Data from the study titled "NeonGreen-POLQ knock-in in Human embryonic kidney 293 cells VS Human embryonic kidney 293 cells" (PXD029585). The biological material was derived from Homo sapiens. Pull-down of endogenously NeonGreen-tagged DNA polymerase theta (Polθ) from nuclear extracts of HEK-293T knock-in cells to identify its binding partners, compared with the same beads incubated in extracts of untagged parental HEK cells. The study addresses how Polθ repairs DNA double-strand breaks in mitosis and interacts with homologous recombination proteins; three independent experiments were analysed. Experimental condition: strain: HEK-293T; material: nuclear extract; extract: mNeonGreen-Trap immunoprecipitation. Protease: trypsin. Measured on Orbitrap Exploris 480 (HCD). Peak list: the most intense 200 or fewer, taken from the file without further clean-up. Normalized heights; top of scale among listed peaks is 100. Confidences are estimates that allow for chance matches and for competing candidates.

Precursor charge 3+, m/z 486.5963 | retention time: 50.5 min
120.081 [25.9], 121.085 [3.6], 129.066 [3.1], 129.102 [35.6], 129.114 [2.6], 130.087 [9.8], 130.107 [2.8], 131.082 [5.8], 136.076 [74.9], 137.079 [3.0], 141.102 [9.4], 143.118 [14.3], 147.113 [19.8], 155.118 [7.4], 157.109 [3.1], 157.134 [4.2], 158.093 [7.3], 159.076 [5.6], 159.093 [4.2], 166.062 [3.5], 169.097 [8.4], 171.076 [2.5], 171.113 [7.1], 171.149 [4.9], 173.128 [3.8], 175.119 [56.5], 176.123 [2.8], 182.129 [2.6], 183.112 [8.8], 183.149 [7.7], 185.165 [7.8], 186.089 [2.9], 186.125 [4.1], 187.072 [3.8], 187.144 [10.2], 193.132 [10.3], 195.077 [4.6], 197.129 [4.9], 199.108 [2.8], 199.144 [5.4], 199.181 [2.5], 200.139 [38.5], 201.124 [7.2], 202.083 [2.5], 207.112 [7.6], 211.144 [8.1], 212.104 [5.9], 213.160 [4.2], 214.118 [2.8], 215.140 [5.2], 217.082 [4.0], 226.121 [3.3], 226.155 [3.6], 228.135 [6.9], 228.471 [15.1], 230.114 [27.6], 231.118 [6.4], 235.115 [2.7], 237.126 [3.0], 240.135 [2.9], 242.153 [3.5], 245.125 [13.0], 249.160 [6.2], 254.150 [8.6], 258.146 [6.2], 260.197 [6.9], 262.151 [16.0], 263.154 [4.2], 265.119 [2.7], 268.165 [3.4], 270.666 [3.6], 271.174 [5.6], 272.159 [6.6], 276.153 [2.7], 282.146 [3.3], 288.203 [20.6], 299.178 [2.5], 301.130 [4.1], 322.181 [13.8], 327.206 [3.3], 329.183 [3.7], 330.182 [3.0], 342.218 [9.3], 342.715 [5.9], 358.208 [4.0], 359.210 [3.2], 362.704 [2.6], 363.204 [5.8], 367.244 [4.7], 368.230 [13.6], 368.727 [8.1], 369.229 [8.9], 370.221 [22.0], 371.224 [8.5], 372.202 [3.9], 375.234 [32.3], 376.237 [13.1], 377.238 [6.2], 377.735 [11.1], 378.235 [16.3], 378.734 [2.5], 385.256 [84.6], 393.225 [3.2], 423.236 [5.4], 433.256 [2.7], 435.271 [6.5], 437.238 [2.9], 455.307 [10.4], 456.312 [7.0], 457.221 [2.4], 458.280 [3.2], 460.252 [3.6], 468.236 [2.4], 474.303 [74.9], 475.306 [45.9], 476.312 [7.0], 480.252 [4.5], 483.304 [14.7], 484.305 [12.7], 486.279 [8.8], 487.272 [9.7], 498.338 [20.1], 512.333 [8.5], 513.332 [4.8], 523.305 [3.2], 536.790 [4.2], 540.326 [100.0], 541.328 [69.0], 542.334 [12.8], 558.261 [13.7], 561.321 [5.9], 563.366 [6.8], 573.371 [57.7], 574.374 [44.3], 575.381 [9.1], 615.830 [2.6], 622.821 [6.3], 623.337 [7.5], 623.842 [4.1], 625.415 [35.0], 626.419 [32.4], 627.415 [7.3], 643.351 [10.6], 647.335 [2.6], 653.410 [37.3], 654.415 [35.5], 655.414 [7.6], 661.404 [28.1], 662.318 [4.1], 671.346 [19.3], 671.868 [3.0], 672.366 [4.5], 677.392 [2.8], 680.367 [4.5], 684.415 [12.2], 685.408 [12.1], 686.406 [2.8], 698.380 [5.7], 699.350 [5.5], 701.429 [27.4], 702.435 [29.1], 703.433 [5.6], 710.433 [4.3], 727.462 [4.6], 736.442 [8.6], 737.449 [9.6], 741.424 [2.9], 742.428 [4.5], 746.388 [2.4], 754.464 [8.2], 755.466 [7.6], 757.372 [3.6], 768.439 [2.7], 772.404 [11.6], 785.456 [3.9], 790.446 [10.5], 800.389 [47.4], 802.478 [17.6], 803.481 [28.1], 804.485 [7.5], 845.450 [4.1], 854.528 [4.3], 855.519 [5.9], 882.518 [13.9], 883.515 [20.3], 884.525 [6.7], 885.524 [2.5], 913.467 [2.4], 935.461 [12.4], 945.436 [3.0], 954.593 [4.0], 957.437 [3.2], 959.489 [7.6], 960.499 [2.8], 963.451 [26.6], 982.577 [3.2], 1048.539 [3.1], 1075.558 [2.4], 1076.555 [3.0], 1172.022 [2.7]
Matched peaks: y1 (147.113), y2 (276.153), y5 (561.321), y6 (698.380), y7 (845.450), y7 2+ (423.236), y8 (959.489), y8 2+ (480.252), y9 2+ (536.790), y11 2+ (615.830), y12 2+ (672.366), b2 (228.135), y1-H2O (129.102), y1-NH3 (130.087), y2-H2O (258.146), y5-H2O 2+ (272.159), y6-H2O (680.367), b12-H2O 2+ (647.335), a2 (200.139), imm. F (120.081), imm. F isotope (121.085), y1-H2O isotope (130.107), y8 isotope (960.499)
Rank 1: NISAINFHSVVEK - 90%
PTMs: none | Molecular formula: C65H104N18O20 | Calculated monoisotopic mass: 1456.7674 Da | Explained intensity: 9% | Bond coverage: 9 of 12 | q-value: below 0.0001 | Taxon: Homo sapiens | Order not fixed by the main ion series: S3-A4, S9-V11
Likely co-fragmented peptide: RAAAIGITQVVISR (3+, m/z 485.63): y1 (175.119), y2 (262.151), b4 (370.221), y3 (375.234), y4 (474.303), b5 (483.304), b6 (540.326), y5 (573.371), b7 (653.410), y6 (701.429), y7 (802.478), b9 (882.518)